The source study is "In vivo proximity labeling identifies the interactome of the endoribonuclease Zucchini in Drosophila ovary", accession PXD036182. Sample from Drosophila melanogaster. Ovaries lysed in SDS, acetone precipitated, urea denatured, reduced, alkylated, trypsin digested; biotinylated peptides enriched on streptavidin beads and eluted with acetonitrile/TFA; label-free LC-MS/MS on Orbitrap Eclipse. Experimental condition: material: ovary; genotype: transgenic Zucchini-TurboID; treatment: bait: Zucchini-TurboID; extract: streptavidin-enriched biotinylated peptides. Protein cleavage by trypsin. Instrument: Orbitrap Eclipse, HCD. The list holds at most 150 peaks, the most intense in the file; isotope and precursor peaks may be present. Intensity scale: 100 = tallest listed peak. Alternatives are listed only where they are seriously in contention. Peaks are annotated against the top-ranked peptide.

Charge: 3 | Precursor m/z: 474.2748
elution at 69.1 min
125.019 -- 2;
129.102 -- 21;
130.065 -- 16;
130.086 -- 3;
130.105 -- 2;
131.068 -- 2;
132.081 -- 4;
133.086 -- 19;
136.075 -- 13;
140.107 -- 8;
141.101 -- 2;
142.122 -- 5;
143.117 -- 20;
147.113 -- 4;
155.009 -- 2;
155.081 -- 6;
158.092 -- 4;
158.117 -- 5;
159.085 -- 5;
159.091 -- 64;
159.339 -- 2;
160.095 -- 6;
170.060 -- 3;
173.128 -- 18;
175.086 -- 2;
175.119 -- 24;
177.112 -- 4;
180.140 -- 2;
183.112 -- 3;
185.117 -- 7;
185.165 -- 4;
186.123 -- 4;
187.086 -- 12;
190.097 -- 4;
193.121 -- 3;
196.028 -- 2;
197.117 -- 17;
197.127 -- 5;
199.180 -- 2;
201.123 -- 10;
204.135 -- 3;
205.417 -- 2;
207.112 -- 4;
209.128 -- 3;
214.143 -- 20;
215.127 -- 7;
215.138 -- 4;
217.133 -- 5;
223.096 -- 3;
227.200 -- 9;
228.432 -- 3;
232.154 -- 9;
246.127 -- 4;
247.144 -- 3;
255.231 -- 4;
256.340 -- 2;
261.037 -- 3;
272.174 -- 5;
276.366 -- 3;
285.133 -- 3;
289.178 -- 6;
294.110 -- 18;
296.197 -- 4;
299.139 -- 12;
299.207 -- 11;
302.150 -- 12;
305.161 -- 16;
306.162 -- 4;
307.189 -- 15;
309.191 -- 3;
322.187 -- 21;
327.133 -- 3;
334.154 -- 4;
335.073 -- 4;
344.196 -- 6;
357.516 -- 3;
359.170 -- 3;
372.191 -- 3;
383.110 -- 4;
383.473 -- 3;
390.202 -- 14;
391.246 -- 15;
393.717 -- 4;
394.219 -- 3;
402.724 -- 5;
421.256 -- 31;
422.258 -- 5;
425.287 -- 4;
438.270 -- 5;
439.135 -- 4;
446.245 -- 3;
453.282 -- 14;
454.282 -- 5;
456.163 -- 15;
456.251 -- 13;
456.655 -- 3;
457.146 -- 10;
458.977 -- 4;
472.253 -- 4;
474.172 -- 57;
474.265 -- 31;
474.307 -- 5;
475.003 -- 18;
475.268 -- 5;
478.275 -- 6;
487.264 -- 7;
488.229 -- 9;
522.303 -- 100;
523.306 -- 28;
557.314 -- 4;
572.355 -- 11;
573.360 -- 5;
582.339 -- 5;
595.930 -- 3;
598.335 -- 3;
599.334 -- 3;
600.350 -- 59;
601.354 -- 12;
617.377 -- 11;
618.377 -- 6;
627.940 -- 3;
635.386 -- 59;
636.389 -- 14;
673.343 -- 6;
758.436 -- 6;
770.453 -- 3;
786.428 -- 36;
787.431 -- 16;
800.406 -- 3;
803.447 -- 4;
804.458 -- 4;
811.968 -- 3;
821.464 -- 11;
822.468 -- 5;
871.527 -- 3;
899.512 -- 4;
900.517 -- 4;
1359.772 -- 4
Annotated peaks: y1 +R = 175.119; y2 +F = 322.187; y3 +V = 421.256; y4 +T = 522.303; y5 +L = 635.386; y6 +W = 821.464; b2 +KG = 186.123; b3 +I = 299.207; b5 +PG = 453.282; b6 +F = 600.350; b7 +W = 786.428; b7^2 = 393.717; b8 +L = 899.512; y1-NH3 = 158.092; y2-NH3 = 305.161; y5-H2O = 617.377; y5-H2O^2 = 309.191; y6-H2O = 803.447; y6-NH3^2 = 402.724; b3-H2O^2 = 141.101; b6-H2O = 582.339; a5 = 425.287; a6 = 572.355; a7 = 758.436; internal PG = 155.081; internal TV-CO = 173.128; internal TV-H2O = 183.112; internal LT-H2O = 197.127; internal TV = 201.123; internal LT = 215.138; internal VF = 247.144; internal PGF = 302.150; internal FW-CO = 306.162; internal FW = 334.154; internal PGFW = 488.229; Imm-W = 159.091; Imm-W isotope = 160.095; b7^2 isotope = 394.219; y3 isotope = 422.258; b5 isotope = 454.282; y4 isotope = 523.306; a6 isotope = 573.360; b6 isotope = 601.354; y5-H2O isotope = 618.377; y5 isotope = 636.389; b7 isotope = 787.431; y6 isotope = 822.468; b8 isotope = 900.517
Suggested sequence: KGIPGFWLTVFR (near certain)
Mods: none; Theoretical neutral mass: 1419.8027 Da; Precursor error: -0.1 ppm; Explained intensity: 53%; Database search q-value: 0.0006; Protein match: Nucleosome assembly protein NAP-1 (Nap1, Q24150); Protein positions: 144-155; Taxon: Drosophila melanogaster; Neutral mass: 1419.803 Da; Termini: one end was not made by the enzyme; Residues whose order the peaks leave open: K1-G2, P4-G5